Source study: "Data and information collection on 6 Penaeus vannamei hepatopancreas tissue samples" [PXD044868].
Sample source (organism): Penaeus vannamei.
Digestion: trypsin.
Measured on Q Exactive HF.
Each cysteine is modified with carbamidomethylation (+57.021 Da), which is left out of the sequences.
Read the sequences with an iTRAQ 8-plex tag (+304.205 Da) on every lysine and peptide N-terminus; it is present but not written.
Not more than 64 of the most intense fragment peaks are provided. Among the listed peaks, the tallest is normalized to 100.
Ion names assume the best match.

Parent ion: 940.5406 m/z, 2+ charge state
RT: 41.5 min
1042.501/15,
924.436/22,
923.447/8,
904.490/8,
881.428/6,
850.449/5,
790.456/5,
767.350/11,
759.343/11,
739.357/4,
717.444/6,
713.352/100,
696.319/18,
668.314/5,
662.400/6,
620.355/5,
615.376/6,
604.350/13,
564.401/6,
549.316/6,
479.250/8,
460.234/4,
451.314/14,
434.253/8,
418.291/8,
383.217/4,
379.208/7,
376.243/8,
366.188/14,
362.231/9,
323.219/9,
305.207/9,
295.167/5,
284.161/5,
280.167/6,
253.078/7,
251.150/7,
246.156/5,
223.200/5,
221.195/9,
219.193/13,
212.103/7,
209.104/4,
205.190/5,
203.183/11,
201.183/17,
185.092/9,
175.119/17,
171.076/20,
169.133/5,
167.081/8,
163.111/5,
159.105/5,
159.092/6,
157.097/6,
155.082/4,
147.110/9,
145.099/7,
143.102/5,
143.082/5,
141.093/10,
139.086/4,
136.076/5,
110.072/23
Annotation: 451.314 (y1 +K), 564.401 (y2 +I), 434.253 (b1 +E), 620.355 (b3 +SV), 662.400 (y3-NH3), 110.072 (imm. H)
Match: ESVLSPFHDIK (90%)
Chemical formula: C72[13C]14H138N20[15N]2O24 | Share of listed intensity explained: 10% | Bond coverage: 4 of 10 | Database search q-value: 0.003 | Order taken from the database: S2-V3, L4-D9